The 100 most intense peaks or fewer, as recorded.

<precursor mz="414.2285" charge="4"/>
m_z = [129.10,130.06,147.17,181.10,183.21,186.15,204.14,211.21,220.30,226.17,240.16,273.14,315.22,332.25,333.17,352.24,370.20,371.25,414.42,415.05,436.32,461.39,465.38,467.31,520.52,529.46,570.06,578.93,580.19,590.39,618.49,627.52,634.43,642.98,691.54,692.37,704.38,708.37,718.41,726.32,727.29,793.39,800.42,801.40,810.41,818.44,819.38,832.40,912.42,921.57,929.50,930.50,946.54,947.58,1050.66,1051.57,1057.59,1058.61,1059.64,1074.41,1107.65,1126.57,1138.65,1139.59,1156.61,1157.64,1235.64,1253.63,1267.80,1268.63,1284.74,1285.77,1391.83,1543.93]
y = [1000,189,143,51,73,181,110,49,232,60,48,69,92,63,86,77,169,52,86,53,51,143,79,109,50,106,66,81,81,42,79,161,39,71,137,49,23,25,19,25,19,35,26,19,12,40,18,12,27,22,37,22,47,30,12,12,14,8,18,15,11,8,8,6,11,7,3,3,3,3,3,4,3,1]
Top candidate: KSGKPPLQNNEKEGK
Confidence: almost certain, 98%
PTMs: none; Monoisotopic mass: 1652.8846 Da; Precursor mass error: +0.2 ppm; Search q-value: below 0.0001; Source protein: ATP-binding cassette sub-family D member 3 (ABCD3, P28288); Residues: 39-53; Organism: Homo sapiens; Order not fixed by the main ion series: K1-G3, E11-K12
Assigned peaks: y1 = 147.17, y2 = 204.14, y3 = 333.17, y5 = 590.39, y6 = 704.38, y7 = 818.44, y8 = 946.54, y9 = 1059.64, y10 = 1156.61, y10^2+ = 578.93, y11 = 1253.63, y11^2+ = 627.52, y12^2+ = 691.54, b3 = 273.14, b7 = 708.37, y1-H2O = 129.10, y2-H2O = 186.15, y3-H2O = 315.22, y7-H2O = 800.42, y8-NH3 = 929.50, y11-H2O^2+ = 618.49, y4 or y12^3+ = 461.39, y7 M+1 = 819.38, y8-NH3 M+1 = 930.50, y8 M+1 = 947.58, y10 M+1 = 1157.64

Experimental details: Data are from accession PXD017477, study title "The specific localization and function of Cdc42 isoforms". The sample originates from Homo sapiens. GFP-Trap pull-down from transfected HEK cell lysates, on-bead trypsin/LysC digestion, C18 StageTip desalting; nanoLC C18 50 cm, 100 min gradient, Orbitrap Fusion with HCD and ion-trap MS/MS; Sequest HT/Proteome Discoverer search results (.msf). Recorded for this sample: strain: HEK; material: cell lysate; extract: GFP-Trap immunoprecipitation, on-bead trypsin/LysC digest; time: 2 days after transfection. Digest: trypsin. Instrument = Orbitrap Fusion; fragmentation = HCD. The fragment scans are low resolution (about ±0.5 m/z).